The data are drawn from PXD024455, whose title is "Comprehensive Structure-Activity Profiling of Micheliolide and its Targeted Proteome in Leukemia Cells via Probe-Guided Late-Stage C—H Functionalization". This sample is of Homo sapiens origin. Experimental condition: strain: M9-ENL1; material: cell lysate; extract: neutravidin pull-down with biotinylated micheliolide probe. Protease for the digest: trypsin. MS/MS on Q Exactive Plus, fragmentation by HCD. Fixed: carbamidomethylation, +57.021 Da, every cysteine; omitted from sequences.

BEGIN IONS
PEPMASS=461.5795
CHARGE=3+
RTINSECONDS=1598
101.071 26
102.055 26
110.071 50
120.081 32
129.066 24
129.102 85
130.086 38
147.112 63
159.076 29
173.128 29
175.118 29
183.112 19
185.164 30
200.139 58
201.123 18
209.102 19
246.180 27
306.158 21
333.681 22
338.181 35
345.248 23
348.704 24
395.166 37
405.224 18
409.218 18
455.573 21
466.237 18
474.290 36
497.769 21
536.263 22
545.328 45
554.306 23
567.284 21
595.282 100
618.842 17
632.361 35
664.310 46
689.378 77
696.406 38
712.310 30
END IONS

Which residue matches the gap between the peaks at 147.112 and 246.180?
A residue mass of 99.068, that of valine (V), matches the observed gap of 99.068.

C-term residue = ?
K (lysine).

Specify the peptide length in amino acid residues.
Peptide length = 14 residues.

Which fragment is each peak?
101.071 is internal AG-28, 102.055 is imm(E), 110.071 is imm(H), 129.066 is internal AG, 129.102 is y1-18, 130.086 is y1-17, 147.112 is y1, 159.076 is internal SA, 173.128 is y3^2, 183.112 is b2-18, 201.123 is b2, 209.102 is internal HA, 246.180 is y2, 338.181 is b3, 345.248 is y3, 395.166 is internal HAGE, 409.218 is b4, 455.573 is precursor-18^3, 466.237 is b5, 474.290 is y4, 545.328 is y5, 567.284 is a6, 595.282 is b6, 632.361 is y6, 689.378 is y7

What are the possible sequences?
TVHAGEVGSAEVVK, probability 99%

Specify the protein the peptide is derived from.
Adenosine deaminase (ADA, P00813), residues 212 to 225.